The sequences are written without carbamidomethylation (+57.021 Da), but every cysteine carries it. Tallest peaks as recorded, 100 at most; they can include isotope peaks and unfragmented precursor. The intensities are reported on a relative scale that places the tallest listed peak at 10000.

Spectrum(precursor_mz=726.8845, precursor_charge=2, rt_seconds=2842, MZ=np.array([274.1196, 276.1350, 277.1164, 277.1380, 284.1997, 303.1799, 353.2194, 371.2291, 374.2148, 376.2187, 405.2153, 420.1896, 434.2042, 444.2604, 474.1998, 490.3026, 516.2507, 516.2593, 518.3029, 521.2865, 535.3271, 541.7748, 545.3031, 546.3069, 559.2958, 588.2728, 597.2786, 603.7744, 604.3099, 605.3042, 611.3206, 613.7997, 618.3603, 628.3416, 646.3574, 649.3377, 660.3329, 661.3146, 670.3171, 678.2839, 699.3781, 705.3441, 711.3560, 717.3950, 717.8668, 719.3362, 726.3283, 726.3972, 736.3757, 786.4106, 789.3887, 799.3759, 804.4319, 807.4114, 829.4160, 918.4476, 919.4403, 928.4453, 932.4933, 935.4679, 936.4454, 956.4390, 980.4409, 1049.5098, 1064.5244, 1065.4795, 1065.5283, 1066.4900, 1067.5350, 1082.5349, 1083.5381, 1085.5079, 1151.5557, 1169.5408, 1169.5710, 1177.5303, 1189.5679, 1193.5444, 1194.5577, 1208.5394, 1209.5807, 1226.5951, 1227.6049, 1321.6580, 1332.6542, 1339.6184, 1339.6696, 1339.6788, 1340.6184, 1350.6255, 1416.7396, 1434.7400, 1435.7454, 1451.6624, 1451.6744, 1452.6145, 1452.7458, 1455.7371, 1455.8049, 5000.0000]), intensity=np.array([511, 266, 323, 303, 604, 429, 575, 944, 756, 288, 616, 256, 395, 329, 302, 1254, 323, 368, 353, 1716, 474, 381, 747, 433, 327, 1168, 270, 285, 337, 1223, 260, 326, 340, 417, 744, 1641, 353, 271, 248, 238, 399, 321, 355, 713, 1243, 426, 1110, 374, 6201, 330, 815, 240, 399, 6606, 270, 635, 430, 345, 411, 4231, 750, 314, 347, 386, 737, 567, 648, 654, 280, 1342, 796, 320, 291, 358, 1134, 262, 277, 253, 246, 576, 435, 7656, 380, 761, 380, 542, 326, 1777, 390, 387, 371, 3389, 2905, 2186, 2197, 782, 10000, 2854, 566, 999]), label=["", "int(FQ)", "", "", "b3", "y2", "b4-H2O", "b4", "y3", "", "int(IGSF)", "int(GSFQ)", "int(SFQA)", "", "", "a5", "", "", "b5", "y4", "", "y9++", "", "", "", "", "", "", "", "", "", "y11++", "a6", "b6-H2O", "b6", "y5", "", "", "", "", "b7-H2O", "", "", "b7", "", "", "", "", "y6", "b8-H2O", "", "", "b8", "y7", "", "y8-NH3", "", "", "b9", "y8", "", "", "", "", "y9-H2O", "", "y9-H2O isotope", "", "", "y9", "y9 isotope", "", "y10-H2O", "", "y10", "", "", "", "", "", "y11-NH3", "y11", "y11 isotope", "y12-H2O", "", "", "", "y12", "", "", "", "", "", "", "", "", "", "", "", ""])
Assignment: IIGSFQASQFAQR (confident)
Modifications: none | Mass error: +1.6 ppm | Intensity explained: 49% | Neutral mass: 1451.754 Da | Residues the ladder does not order: Q12-R13

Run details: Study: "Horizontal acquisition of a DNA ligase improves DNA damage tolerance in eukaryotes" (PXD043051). Sample source (organism): Adineta vaga. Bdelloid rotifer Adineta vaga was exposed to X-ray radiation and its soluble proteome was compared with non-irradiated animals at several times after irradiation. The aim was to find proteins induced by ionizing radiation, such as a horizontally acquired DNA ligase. The sample: material: whole animal soluble protein extract. The proteins had been digested by trypsin. Mass spectrometer: timsTOF Pro.